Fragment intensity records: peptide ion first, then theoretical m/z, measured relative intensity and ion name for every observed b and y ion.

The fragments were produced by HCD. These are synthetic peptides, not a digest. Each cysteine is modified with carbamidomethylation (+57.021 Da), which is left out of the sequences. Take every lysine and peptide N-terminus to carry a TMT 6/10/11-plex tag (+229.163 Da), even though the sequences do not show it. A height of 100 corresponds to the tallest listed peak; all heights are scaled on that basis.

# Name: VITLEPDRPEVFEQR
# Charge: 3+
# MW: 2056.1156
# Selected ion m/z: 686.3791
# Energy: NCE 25
|MZ|height|label|
|:---|:---|:---|
|175.12|10|y1|
|303.18|62|y2|
|329.24|10|b1|
|442.32|5|b2|
|530.78|38|y8++|
|577.34|19|b8++|
|636.82|76|y10++|
|678.36|5|y5|
|690.39|14|b10++|
|739.92|5|b11++|
|785.50|48|b5|
|808.41|5|y13++|
|813.46|10|b12++|
|864.95|19|y14++|
|877.98|100|b13++|
|904.45|19|y7|
|942.01|14|b14++|
|997.58|14|b7|
END

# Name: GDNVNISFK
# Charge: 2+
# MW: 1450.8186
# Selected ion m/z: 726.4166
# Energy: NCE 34
|MZ|height|label|
|:---|:---|:---|
|287.19|14|b1|
|376.28|71|y1|
|402.22|100|b2|
|516.26|14|b3|
|523.34|29|y2|
|610.38|57|y3|
|615.33|29|b4|
|723.46|29|y4|
|729.37|43|b5|
|837.50|29|y5|
|842.46|29|b6|
|929.49|14|b7|
|1050.61|29|y7|
END

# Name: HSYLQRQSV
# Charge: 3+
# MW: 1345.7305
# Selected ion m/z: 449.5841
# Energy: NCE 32
|MZ|height|label|
|:---|:---|:---|
|118.09|6|y1|
|184.12|12|b1++|
|205.12|5|y2|
|227.63|15|b2++|
|309.17|15|b3++|
|365.71|5|b4++|
|367.23|41|b1|
|429.74|2|b5++|
|454.26|58|b2|
|489.28|16|y4|
|507.79|14|b6++|
|571.82|9|b7++|
|615.33|14|b8++|
|617.32|100|b3|
|730.41|54|b4|
|893.48|6|y7|
|980.52|2|y8|
END

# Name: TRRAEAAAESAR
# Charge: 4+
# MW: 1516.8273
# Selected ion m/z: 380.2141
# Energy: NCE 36
|MZ|height|label|
|:---|:---|:---|
|175.12|55|y1|
|215.14|6|b3+++|
|238.82|5|b4+++|
|246.16|24|y2|
|281.84|100|b5+++|
|305.52|25|b6+++|
|329.20|24|b7+++|
|333.19|99|y3|
|352.88|13|b8+++|
|395.89|8|b9+++|
|422.25|42|b5++|
|457.77|35|b6++|
|462.23|53|y4|
|493.29|38|b7++|
|528.81|13|b8++|
|533.27|33|y5|
|593.33|13|b9++|
|604.30|9|y6|
|675.34|7|y7|
END

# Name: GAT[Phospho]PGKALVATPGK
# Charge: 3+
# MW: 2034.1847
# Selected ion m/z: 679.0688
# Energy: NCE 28
|MZ|height|label|
|:---|:---|:---|
|287.19|1|b1|
|358.23|2|b2|
|376.28|5|y1|
|525.79|8|b6++|
|530.35|22|y3|
|539.24|16|b3|
|561.31|7|b7++|
|617.85|11|b8++|
|631.40|8|y4|
|667.39|14|b9++|
|671.94|2|y9++|
|702.43|13|y5|
|702.90|8|b10++|
|748.98|100|y11++|
|753.43|7|b11++|
|801.50|5|y6|
|830.47|1|b13++|
|914.59|3|y7|
|985.62|3|y8|
END